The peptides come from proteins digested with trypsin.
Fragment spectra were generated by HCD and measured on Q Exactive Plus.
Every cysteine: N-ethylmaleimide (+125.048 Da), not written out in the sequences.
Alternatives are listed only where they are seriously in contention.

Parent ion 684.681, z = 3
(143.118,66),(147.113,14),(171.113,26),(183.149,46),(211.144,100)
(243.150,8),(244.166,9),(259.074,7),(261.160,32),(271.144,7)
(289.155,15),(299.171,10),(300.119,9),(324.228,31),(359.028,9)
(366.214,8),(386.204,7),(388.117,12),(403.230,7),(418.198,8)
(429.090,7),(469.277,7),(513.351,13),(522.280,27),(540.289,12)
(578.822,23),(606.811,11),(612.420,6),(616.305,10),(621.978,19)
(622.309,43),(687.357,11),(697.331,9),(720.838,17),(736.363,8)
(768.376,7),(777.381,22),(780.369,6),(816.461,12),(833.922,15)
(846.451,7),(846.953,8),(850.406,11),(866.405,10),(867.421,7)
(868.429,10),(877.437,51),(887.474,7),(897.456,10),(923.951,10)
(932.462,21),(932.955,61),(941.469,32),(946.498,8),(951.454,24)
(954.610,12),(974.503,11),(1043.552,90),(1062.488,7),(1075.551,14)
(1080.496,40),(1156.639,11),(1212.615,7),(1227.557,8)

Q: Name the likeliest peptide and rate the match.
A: AVQSLLCHTSSLFHQQK, probability 0.99

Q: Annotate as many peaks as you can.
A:
143.118 a2
147.113 y1
171.113 b2
299.171 b3
386.204 b4
403.230 y3
522.280 y4-H2O
540.289 y4
606.811 y10++
687.357 y5
720.838 y11++
768.376 y12-H2O++
777.381 y12++
833.922 y13++
868.429 y14-H2O++
877.437 y14++
887.474 y7
932.462 y15-H2O++
932.955 y15-NH3++
941.469 y15++
974.503 y8
1075.551 y9
1212.615 y10